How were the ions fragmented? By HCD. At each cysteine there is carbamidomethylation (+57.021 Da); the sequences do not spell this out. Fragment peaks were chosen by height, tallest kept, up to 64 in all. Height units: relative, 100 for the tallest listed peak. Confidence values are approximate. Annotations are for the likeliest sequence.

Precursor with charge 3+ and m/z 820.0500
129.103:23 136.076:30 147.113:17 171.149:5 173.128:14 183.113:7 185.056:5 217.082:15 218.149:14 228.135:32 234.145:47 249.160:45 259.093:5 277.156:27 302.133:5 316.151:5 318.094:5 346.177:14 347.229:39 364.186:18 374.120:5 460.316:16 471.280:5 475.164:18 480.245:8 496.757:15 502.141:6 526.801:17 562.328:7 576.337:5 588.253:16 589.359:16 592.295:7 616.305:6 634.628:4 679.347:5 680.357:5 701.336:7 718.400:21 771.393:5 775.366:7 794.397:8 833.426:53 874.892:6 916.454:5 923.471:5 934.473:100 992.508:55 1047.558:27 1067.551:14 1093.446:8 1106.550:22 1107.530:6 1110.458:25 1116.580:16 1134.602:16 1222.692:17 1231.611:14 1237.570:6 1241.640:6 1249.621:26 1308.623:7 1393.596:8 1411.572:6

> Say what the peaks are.
y1 (147.11); y2 (234.15); y3 (347.23); y4 (460.32); y5 (589.36); y6 (718.40); y7 (833.43); y8 (934.47); y9 (1047.56); y10 (1134.60); y11 (1249.62); b2 (277.16); b3 (364.19); b5 (592.30); b10 (1110.46); b13 (1411.57); y1-H2O (129.10); y8-H2O (916.45); y10-H2O (1116.58); y11-H2O (1231.61); y11-H2O^2 (616.31); b3-H2O (346.18); b7-H2O (775.37); b10-NH3 (1093.45); b13-H2O (1393.60); a2 (249.16); int. TD (217.08); int. EE (259.09); int. VDS (302.13); int. SLD (316.15); int. SDD (318.09); int. DEE (374.12); int. TDEE (475.16); imm(Y) (136.08)

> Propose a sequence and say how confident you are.
  LYSLDSNSDDVDSLTDEEILSK, 0.99

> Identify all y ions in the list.
y1, y2, y3, y4, y5, y6, y7, y8, y9, y10 and y11.

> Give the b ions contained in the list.
b2, b3, b5, b10 and b13.

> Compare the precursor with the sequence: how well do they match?
Error in ppm: 0.0 (calculated m/z 820.0500).